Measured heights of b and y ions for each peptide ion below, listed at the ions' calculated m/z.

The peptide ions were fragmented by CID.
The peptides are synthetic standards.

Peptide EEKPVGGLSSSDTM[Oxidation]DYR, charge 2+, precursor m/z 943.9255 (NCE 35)
1712.732|13 "b16"
1549.669|413 "b15"
1500.663|506 "y14"
1403.611|27 "y13"
1304.542|306 "y12"
1247.521|93 "y11"
1190.499|53 "y10"
1186.559|253 "b12"
1077.415|213 "y9"
990.383|160 "y8"
984.500|13 "b10"
903.351|999 "y7"
897.468|40 "b9"
879.404|386 "y16²⁺"
816.319|67 "y6"
814.883|280 "y15²⁺"
810.436|80 "b8"
750.835|80 "y14²⁺"
702.309|27 "y13²⁺"
701.292|440 "y5"
640.330|27 "b6"
600.245|13 "y4"
583.309|27 "b5"
536.269|27 "b11²⁺"
338.182|506 "y2"

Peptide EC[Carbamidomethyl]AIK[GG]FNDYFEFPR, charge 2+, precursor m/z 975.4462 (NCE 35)
1678.721|130 "b12"
1660.812|110 "y12"
1589.775|60 "y11"
1531.652|130 "b11"
1476.691|519 "y10"
1402.610|50 "b10"
1255.541|60 "b9"
1234.553|999 "y9"
1092.478|80 "b8"
1087.484|509 "y8"
910.925|50 "y13²⁺"
863.408|80 "b6"
858.414|430 "y6"
830.910|190 "y12²⁺"
795.391|160 "y11²⁺"
738.849|270 "y10²⁺"
716.340|120 "b5"
695.351|310 "y5"
548.283|170 "y4"
487.224|20 "y7²⁺"
474.202|50 "b4"
419.240|320 "y3"
361.118|70 "b3"
290.081|10 "b2"
272.172|30 "y2"

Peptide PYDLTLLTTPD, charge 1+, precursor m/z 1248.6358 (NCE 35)
1018.546|999 "b9"
917.498|272 "b8"
816.450|575 "b7"
703.366|272 "b6"
590.282|61 "b5"

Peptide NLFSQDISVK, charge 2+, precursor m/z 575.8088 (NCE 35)
1004.505|40 "b9"
923.483|999 "y8"
905.436|30 "b8"
818.404|60 "b7"
776.415|490 "y7"
705.320|20 "b6"
689.383|70 "y6"
590.293|10 "b5"
561.324|60 "y5"
518.787|50 "y9²⁺"
462.235|90 "b4"
446.297|30 "y4"
375.203|230 "b3"
333.213|110 "y3"
228.134|180 "b2"

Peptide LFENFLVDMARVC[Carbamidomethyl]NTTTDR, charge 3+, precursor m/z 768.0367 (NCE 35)
1180.571|20 "b10"
1109.534|10 "b9"
1095.009|20 "y18²⁺"
1064.495|30 "b18²⁺"
1021.475|999 "y17²⁺"
978.493|30 "b8"
966.431|60 "y8"
956.954|360 "y16²⁺"
905.934|10 "b15²⁺"
899.932|240 "y15²⁺"
867.362|60 "y7"
863.466|40 "b7"
855.411|10 "b14²⁺"
826.398|609 "y14²⁺"
798.389|20 "b13²⁺"
720.322|460 "y12²⁺"
718.374|60 "b12²⁺"
707.332|40 "y6"
668.840|70 "b11²⁺"
662.808|230 "y11²⁺"
651.314|110 "b5"
597.288|100 "y10²⁺"
593.289|20 "y5"
561.770|180 "y9²⁺"
504.245|30 "b4"
492.241|20 "y4"
483.719|10 "y8²⁺"
391.194|30 "y3"
390.202|40 "b3"
261.160|80 "b2"

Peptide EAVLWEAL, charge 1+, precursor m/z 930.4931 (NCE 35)
799.398|999 "b7"
730.413|60 "y6"
728.361|609 "b6"
631.345|120 "y5"
599.319|330 "b5"
518.261|140 "y4"
413.239|40 "b4"
300.155|60 "b3"

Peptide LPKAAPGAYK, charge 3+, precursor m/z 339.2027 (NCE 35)
677.362|20 "y7"
535.287|50 "y5"
481.313|140 "b5"
451.758|999 "y9²⁺"
438.235|90 "y4"
403.232|50 "y8²⁺"
381.213|20 "y3"
353.716|10 "b8²⁺"
318.197|20 "b7²⁺"
310.176|10 "y2"
289.687|70 "b6²⁺"
268.147|390 "y5²⁺"
241.160|60 "b5²⁺"
211.144|20 "b2"

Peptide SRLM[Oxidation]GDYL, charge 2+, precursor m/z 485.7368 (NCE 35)
839.372|999 "b7"
727.333|88 "y6"
676.308|455 "b6"
614.249|29 "y5"
561.281|29 "b5"
504.260|279 "b4"
467.214|294 "y4"
442.221|29 "y7²⁺"
420.189|911 "b7²⁺"
357.224|59 "b3"
338.658|29 "b6²⁺"
295.165|323 "y2"
244.140|59 "b2"

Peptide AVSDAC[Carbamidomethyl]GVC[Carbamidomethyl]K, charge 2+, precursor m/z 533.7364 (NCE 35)
920.360|90 "b9"
896.360|999 "y8"
809.328|140 "y7"
760.329|90 "b8"
694.301|140 "y6"
661.261|10 "b7"
623.264|180 "y5"
604.240|60 "b6"
498.218|50 "y9²⁺"
463.233|130 "y4"
448.684|609 "y8²⁺"
444.209|80 "b5"
406.212|10 "y3"
373.172|50 "b4"
307.143|150 "y2"
258.145|50 "b3"
171.113|110 "b2"

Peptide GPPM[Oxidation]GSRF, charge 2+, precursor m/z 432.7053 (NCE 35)
710.329|999 "y6"
699.324|40 "b7"
613.276|80 "y5"
543.223|10 "b6"
466.241|150 "y4"
456.191|20 "b5"
409.219|50 "y3"
404.195|210 "y7²⁺"
399.170|110 "b4"
355.668|749 "y6²⁺"
350.166|140 "b7²⁺"
322.187|40 "y2"
252.134|30 "b3"
166.086|60 "y1"
155.081|210 "b2"